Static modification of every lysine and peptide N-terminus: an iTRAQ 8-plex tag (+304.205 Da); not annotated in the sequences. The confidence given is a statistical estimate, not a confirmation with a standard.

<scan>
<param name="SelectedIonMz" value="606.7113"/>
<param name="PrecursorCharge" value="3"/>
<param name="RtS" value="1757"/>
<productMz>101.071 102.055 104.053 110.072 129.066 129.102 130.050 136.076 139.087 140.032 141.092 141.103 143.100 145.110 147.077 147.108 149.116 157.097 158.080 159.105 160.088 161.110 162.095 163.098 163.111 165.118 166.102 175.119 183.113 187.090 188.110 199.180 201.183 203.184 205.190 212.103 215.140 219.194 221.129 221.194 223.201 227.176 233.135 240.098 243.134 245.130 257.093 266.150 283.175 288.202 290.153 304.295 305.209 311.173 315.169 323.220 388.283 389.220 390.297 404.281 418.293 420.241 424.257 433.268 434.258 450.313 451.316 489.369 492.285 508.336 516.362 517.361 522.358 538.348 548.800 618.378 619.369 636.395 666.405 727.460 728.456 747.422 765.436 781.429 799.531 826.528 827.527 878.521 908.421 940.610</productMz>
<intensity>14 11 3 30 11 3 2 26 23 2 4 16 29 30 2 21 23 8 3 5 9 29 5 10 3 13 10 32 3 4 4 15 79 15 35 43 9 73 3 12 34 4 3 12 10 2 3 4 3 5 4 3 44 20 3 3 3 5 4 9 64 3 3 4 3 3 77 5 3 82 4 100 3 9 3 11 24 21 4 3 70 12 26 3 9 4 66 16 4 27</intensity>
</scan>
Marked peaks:
| m/z | ion |
|---|---|
| 101.071 | immonium Q |
| 102.055 | immonium E |
| 305.209 | cleaved tag |
| 390.297 | a1 |
| 418.293 | b1 |
| 451.316 | y1 |
| 489.369 | a2 |
| 508.336 | y2 |
| 517.361 | b2 |
| 619.369 | y3-NH3 |
| 636.395 | y3 |
| 728.456 | b4 |
| 747.422 | y4-H2O |
| 765.436 | y4 |
| 799.531 | a5 |
| 827.527 | b5 |
| 878.521 | y5 |
| 940.610 | b6 |
Best candidate: IVPNVLLEQGK - confident, 99%
Modified residues: only the fixed ones
Monoisotopic mass: 1817.1236 Da
Precursor error: -6.3 ppm
Bond coverage: 9 of 10
Observed mass: 1817.112 Da

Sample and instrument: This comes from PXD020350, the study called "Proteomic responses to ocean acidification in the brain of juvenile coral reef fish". Sample from Acanthochromis polyacanthus. The study examines how elevated CO2 (short-term, long-term developmental and inter-generational exposure) affects the brain proteome of 5-week-old juvenile spiny damselfish whose parents were either behaviourally sensitive or tolerant to elevated CO2. Pools of three brains per treatment and parental phenotype were labelled with iTRAQ 8-plex, giving two experiments (two family lines) each mixing four CO2 treatments for two parental phenotypes. The proteins underwent trypsin digestion. Recorded on Q Exactive HF.